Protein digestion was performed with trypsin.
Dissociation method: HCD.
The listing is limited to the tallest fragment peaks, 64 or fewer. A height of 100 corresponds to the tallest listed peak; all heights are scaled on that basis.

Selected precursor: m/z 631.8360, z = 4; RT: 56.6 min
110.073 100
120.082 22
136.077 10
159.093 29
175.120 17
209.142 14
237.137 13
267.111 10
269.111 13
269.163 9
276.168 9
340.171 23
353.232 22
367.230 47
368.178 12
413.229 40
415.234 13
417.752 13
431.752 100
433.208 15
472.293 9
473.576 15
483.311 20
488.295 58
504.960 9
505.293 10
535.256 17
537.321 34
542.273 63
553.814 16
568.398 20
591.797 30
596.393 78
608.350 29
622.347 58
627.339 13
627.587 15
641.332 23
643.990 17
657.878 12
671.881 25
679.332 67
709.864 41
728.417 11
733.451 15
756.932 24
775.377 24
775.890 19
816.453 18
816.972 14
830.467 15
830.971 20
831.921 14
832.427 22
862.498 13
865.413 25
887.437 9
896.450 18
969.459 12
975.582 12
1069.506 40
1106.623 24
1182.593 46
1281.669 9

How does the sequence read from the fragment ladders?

With a charge of 4+, the precursor at m/z 631.8360 amounts to 2523.315 Da as a neutral molecule.

For the y series, read from the C-terminus and start from water plus a proton (19.018):
y1 175.120: +156.102 = R
y2 276.168: +101.048 = T
y3 413.229: +137.061 = H
y4 542.273: +129.044 = E
y5 679.332: +137.059 = H
y6 865.413: +186.081 = W
y8 1069.506: +204.093 = a gap that fits F + G (order open)
y9 1182.593: +113.087 = L/I
y10 1281.669: +99.076 = V
Last y ion to MH+: 1242.65 = a gap (residues unknown)

b ions: N-terminus first, starting mass one proton (1.007):
b ion 483.311: +482.304 = a gap (residues unknown)
b ion 596.393: +113.082 = L/I
b ion 733.451: +137.058 = H
b ion 862.498: +129.047 = E
b ion 975.582: +113.084 = L/I
b ion 1106.623: +131.041 = M

Joining the ladders at b 1106.623 and y 1281.669: 137.04 = H

Sequence with mass gaps: [gap 482.304]LHELMHVL[gap 204.093]WHEHTR. L = Leu or Ile.

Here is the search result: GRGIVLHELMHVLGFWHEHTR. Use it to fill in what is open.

GRGIV accounts for the 482.304 gap (calc. 482.297).
GF accounts for the 204.093 gap (calc. 204.090).
Calculated mass 2523.307 Da; observed 2523.315 Da.

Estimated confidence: confident
Explained peaks:
175.12,y1 +R
276.17,y2 +T
413.23,y3 +H
542.27,y4 +E
679.33,y5 +H
340.17,y5++
865.41,y6 +W
433.21,y6++
1069.51,y8 +GF
535.26,y8++
1182.59,y9 +L
591.80,y9++
1281.67,y10 +V
641.33,y10++
709.86,y11++ +H
473.58,y11+++
775.38,y12++ +M
831.92,y13++ +L
896.45,y14++ +E
483.31,b5
596.39,b6 +L
733.45,b7 +H
367.23,b7++
862.50,b8 +E
431.75,b8++
975.58,b9 +L
488.30,b9++
1106.62,b10 +M
553.81,b10++
622.35,b11++ +H
415.23,b11+++
671.88,b12++ +V
728.42,b13++ +L
756.93,b14++ +G
504.96,b14+++
830.47,b15++ +F
887.44,y14-H2O++
568.40,a6
627.34,precursor-H2O++++
627.59,precursor-NH3++++
209.14,HV-CO internal
237.14,HV internal
267.11,HE internal
269.11,MH internal
368.18,MHV internal
110.07,H immonium
120.08,F immonium
159.09,W immonium
505.29,b14+++ isotope
830.97,b15++ isotope
832.43,y13++ isotope